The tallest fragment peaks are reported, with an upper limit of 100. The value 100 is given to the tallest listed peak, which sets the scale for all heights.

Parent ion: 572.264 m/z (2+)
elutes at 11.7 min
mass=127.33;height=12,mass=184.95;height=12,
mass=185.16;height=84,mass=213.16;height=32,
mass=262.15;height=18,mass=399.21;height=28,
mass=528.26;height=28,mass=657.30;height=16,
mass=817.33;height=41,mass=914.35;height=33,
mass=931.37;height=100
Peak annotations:
mz,ion
262.15,y2
399.21,y3
528.26,y4
657.30,y5
817.33,y6
931.37,y7
213.16,b2
914.35,y7-NH3
185.16,a2
Interpretation: LVNC(+57.02)EEHSR
Match confidence: 0.99
Alternatives: none
Theoretical neutral mass: 1142.5139 Da | Explained intensity: 94% | Cleavages seen: 6 of 8 | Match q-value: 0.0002 | Source protein: Collagen alpha-1(XV) chain (COL15A1, P39059) | Organism: Homo sapiens | Cleavage: one end was not made by the enzyme | Order not fixed by the main ion series: L1-V2, S8-R9

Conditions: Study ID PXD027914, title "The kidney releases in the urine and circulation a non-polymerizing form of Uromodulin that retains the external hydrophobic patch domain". The analysed material came from Homo sapiens. Sample details: material: urine; method: Orbitrap Exploris 480, FAIMS 3 compensation voltages, 180 min gradient. enzyme=trypsin. Note that fragmentation was by HCD.